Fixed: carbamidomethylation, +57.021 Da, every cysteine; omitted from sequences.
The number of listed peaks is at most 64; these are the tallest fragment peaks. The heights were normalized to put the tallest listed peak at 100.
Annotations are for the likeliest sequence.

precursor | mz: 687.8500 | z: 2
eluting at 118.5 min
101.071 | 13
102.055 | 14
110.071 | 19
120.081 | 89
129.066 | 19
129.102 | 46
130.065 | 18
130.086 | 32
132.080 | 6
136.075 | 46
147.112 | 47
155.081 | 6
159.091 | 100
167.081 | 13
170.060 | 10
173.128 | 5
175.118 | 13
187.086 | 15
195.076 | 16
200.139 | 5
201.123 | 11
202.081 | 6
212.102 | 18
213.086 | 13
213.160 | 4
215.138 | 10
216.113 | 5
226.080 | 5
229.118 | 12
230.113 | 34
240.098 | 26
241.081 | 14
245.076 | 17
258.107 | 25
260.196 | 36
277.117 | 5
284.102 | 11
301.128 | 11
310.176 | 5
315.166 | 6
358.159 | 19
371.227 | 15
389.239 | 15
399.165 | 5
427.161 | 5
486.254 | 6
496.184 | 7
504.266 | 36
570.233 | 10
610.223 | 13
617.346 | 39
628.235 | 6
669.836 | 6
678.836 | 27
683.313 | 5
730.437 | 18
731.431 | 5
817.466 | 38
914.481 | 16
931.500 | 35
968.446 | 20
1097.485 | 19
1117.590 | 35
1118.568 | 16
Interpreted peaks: W immonium = 159.091, y1+ = 147.112, y1-H2O+ = 129.102, y5+ = 617.346, y7+ = 817.466, y4+ = 504.266, y2+ = 260.196, y9+ = 1117.590, y8+ = 931.500, a2+ = 230.113, y1-NH3+ = 130.086, prec-H2O++ = 678.836, b2-H2O+ = 240.098, b2+ = 258.107, b8-H2O+ = 968.446, internal LDE = 358.159, b9-H2O+ = 1097.485, y6+ = 730.437, internal DE = 245.076, y8-NH3+ = 914.481, y3-H2O+ = 371.227, y3+ = 389.239, E immonium = 102.055, b2-NH3+ = 241.081, a1+ = 101.071, internal LD = 229.118, internal WN = 301.128, internal SL = 201.123, internal NS = 202.081, b5-NH3+ = 628.235, internal NSL = 315.166, y4-H2O+ = 486.254, b3-NH3+ = 427.161, internal SL-CO = 173.128
Likeliest peptide: QEWNSLLDELK (firm)
Mods: none | Monoisotopic mass: 1373.6827 Da | Explained intensity: 66% | Cleavages seen: 9 of 10 | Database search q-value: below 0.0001 | Measured neutral mass: 1373.685 Da | Residues the ladder does not order: Q1-E2

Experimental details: Species: Mytilus edulis. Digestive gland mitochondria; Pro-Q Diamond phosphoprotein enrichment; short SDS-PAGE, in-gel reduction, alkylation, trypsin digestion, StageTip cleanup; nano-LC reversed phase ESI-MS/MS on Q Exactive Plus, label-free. The sample: material: digestive gland mitochondria; extract: phosphoprotein enrichment; treatment: normoxic control. The proteins were cleaved with trypsin.